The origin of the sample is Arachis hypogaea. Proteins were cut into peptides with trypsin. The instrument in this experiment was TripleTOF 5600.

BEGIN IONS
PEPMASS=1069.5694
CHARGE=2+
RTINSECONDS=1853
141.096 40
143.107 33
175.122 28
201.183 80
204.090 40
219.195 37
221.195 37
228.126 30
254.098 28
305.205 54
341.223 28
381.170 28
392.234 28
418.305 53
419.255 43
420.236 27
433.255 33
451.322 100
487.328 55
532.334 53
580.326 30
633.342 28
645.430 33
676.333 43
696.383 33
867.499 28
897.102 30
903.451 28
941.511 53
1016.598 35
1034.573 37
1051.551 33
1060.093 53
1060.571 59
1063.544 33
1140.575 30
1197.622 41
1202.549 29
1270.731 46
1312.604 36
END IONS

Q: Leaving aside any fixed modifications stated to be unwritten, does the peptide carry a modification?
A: Yes - an iTRAQ 8-plex tag on the N-terminus and an iTRAQ 8-plex tag on K14.

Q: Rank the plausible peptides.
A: [+304.2054]-NLFFDGADSELSSK[+304.2054] - firm, 99%

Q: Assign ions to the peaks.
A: y1 (451.322), prec-H2O^2 (1060.571), whole tag (305.205), b2 (532.334), b5 (941.511), b1 (419.255), y9 (1197.622), y10 (1312.604), b7-H2O (1051.551), y8 (1140.575), y5 (867.499)

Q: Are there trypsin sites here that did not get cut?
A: Zero.